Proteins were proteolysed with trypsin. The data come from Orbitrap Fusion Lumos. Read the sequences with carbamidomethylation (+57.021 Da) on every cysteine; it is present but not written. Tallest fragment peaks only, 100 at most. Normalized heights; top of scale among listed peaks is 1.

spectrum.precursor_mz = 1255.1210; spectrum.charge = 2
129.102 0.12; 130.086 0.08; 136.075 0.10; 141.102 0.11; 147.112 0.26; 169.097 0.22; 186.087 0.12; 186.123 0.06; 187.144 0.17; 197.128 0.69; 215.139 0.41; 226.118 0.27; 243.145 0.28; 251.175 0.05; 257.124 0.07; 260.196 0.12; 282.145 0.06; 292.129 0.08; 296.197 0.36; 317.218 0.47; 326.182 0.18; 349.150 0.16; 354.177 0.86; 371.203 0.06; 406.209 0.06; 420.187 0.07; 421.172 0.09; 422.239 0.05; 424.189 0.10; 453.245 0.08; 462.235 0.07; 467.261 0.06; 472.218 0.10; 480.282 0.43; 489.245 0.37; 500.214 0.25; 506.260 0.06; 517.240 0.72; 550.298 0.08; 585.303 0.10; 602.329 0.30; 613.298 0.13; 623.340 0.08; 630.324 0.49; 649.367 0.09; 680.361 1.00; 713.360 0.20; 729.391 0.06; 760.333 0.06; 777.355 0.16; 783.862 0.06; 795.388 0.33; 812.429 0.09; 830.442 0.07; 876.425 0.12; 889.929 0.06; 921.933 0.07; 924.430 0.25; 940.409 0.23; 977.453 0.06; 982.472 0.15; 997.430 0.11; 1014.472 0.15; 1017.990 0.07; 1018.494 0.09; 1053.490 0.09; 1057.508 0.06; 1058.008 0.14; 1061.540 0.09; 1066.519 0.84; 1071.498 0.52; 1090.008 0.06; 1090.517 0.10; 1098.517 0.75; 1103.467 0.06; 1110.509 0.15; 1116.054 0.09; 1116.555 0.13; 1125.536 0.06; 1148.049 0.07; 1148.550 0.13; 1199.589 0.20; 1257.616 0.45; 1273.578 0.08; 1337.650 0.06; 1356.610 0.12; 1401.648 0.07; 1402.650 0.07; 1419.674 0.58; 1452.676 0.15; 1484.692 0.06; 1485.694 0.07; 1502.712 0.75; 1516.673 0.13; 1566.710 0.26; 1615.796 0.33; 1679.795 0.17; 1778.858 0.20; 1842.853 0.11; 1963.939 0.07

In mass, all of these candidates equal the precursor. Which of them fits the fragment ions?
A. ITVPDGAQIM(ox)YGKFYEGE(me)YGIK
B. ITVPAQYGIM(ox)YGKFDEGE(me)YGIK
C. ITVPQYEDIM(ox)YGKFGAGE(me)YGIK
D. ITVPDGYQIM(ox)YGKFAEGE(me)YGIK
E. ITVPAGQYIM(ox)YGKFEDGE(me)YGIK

Candidate E. A count of matched b and y ions gives 10 for A, 19 for B, 10 for C, 10 for D and 21 for E.

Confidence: high, 90%
Fragment annotation:
129.10: y1-H2O
130.09: y1-NH3
136.08: imm Y
141.10: int. PA-CO
147.11: y1
169.10: int. PA
186.09: int. GQ
186.12: int. GK
187.14: a2
197.13: b2-H2O
215.14: b2
226.12: int. PAG
257.12: int. AGQ
260.20: y2
292.13: int. QY
296.20: b3-H2O
317.22: y3
349.15: int. GQY
354.18: int. PAGQ
420.19: int. AGQY
421.17: int. GE(me)YG
424.19: int. YIM(ox)
462.24: int. GQYI
480.28: y4
517.24: int. PAGQY
623.34: y5
630.32: int. PAGQYI
649.37: b7-H2O
680.36: y6
783.86: y13++
795.39: y7
812.43: b8-H2O
830.44: b8
889.93: y15-CH4SO++
921.93: y15++
924.43: y8
977.45: y16-NH3++
982.47: y17-CH4SO++
1014.47: y17++
1053.49: y9-H2O
1066.52: y19-CH4SO++
1071.50: y9
1090.01: y19-NH3++
1090.52: y19-NH3++ isotope
1098.52: y19++
1116.05: y20-CH4SO++
1116.56: y20-CH4SO++ isotope
1148.05: y20++
1148.55: y20++ isotope
1199.59: y10
1402.65: y12-NH3
1419.67: y12
1502.71: y13-CH4SO
1566.71: y13
1615.80: y14-CH4SO
1679.80: y14
1778.86: y15-CH4SO
1842.85: y15
1963.94: y17-CH4SO